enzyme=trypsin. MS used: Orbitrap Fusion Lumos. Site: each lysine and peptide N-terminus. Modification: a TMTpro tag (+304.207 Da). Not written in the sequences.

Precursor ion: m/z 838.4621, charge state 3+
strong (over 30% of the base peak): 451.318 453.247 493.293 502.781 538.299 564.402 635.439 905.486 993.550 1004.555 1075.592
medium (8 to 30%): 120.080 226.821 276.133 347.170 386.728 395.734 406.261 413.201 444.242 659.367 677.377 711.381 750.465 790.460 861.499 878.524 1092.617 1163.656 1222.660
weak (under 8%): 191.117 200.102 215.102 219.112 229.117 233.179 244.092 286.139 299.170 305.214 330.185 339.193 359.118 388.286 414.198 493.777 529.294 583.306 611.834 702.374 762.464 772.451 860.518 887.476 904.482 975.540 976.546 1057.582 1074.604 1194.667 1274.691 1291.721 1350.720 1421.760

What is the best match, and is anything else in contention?
TSPSIDVAFQAVDQDALK
Match confidence: 0.99

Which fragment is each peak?
120.08 F immonium
191.12 internal AF-CO
200.10 internal QA
215.10 internal DV
219.11 internal AF
229.12 internal ID
244.09 internal DQ
276.13 internal FQ
286.14 internal DVA
299.17 internal QAV
305.21 intact tag
347.17 internal AFQ
359.12 internal DQD
406.26 b1
413.20 internal PSID
414.20 internal QAVD
451.32 y1
493.29 b2
538.30 y7-NH3 2+
564.40 y2
583.31 internal PSIDVA
635.44 y3
659.37 b4-H2O
677.38 b4
711.38 y10-NH3 2+
750.47 y4
762.46 a5
772.45 b5-H2O
790.46 b5
860.52 y5-H2O
861.50 y5-NH3
878.52 y5
887.48 b6-H2O
905.49 b6
975.54 y6-H2O
993.55 y6
1004.56 b7
1057.58 b8-H2O
1074.60 y7-H2O
1075.59 b8
1092.62 y7
1163.66 y8
1194.67 a9
1222.66 b9
1274.69 y9-NH3
1291.72 y9
1350.72 b10
1421.76 b11

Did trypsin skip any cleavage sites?
No missed sites.

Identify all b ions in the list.
b1, b2, b4, b5, b6, b7, b8, b9, b10 and b11.

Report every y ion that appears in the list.
y1, y2, y3, y4, y5, y6, y7, y8 and y9.

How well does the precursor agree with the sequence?
The computed m/z is 838.4629; the error is therefore -1.0 ppm.